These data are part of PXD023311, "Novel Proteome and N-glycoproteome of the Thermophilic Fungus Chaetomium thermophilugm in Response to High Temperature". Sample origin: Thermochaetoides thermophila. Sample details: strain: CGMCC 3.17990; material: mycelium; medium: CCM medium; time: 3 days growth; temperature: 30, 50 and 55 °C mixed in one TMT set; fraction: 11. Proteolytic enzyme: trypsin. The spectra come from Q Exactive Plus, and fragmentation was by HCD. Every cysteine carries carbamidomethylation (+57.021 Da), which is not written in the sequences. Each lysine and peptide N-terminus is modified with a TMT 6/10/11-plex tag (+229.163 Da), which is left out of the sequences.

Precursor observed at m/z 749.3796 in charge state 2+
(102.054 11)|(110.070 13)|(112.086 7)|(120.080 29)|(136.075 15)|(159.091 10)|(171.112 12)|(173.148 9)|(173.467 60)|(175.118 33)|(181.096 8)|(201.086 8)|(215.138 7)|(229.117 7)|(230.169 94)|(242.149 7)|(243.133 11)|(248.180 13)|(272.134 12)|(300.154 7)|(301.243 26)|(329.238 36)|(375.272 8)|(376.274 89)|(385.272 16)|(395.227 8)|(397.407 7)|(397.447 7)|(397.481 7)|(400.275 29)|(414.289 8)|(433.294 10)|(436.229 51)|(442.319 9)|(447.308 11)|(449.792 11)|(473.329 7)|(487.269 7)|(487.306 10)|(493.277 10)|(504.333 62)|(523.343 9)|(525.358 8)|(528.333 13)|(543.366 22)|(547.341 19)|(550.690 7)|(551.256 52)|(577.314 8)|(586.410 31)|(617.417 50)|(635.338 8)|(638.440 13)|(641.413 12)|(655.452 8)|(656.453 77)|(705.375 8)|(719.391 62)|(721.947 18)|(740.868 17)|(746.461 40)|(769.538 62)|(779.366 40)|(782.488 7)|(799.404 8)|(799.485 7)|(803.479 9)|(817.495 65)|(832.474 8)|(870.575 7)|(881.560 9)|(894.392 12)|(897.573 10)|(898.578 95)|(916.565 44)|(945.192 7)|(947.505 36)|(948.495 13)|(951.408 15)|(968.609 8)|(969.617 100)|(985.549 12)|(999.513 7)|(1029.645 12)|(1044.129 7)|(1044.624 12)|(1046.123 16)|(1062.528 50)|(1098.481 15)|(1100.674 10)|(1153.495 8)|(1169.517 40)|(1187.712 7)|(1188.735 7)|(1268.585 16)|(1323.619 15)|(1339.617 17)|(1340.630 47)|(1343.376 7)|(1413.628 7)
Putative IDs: {"VAFGDIDDFNR": 0.99}
Modifications: only the fixed ones | Calculated monoisotopic mass: 1496.7462 Da | Share of listed intensity explained: 32% | Bonds covered: 9 of 10 | Organism: Chaetomium thermophilum | Measured neutral mass: 1496.745 Da | Order taken from the database: F9-N10
Annotation: 112.086 imm R-NH3, 120.080 imm F, 175.118 y1, 230.169 whole tag, 272.134 y2-NH3, 301.243 a1, 329.238 b1, 400.275 b2, 436.229 y3, 547.341 b3, 551.256 y4, 719.391 b5, 740.868 prec-NH3++, 779.366 y6, 832.474 b6, 894.392 y7, 947.505 b7, 951.408 y8, 1062.528 b8, 1098.481 y9, 1169.517 y10